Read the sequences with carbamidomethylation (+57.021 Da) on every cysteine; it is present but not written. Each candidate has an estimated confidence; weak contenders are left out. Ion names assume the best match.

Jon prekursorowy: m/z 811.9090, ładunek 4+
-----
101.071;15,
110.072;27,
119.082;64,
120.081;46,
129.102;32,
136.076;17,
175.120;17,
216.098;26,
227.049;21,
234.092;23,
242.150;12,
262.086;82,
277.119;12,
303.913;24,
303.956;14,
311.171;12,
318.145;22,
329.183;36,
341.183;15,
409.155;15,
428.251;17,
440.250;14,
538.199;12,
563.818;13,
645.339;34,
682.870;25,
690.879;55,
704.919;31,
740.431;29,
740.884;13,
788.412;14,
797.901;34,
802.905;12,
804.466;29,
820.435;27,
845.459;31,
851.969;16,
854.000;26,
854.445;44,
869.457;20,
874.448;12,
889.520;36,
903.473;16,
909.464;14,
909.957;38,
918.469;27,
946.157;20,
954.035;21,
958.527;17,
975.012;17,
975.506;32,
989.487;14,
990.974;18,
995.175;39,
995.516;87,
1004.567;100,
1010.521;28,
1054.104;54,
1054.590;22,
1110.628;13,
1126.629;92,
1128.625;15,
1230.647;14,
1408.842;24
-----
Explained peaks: 1126.629: y10 | 995.516: y26³⁺ iso1 | 262.086: b2 | 120.081: imm(F) | 854.445: y15²⁺ | 995.175: y26³⁺ | 909.957: y16-NH3²⁺ | 645.339: y5 | 797.901: y14²⁺ | 975.506: y17²⁺ iso1 | 845.459: y7 | 1010.521: y18²⁺ | 110.072: imm(H) | 918.469: y16²⁺ | 820.435: y22³⁺ | 682.870: y12²⁺ | 234.092: a2 | 869.457: y23³⁺ | 946.157: y25³⁺ | 958.527: y8 | 175.120: y1 | 975.012: y17²⁺ | 101.071: imm(Q) | 409.155: b3 | 341.183: internal-PDK | 440.250: internal-PDKV | 909.464: y16-H2O²⁺ | 563.818: y10²⁺ | 277.119: internal-FE | 242.150: internal-IQ | 538.199: b4
Proposed peptide: TCFETFPDKVAIQLN[Deamidated]DTHPALSIPELMR - 90%
Modified residues: deamidation on N15 | Elemental formula: C144H226N36O45S2 | Precursor error: +3.8 ppm | Explained intensity: 52% | Cleavages seen: 16 of 27 | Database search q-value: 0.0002 | From protein: Glycogen phosphorylase, brain form (Pygb, Q8CI94) | Residues: 325-352 | Organism: Mus musculus | Neutral mass: 3243.607 Da | Order taken from the database: T1-C2, P7-V10, N15-D16, T17-H18, P19-A20, S22-I23, P24-M27

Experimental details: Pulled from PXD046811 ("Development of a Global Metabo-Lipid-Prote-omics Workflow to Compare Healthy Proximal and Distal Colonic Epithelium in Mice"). Sampled organism(s): Mus musculus. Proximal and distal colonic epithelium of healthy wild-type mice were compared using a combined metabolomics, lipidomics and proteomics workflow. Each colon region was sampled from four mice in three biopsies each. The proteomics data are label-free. Experimental condition: genotype: wild type; health: healthy. The protease used was trypsin. Fragment spectra were generated by HCD and measured on Q Exactive HF-X.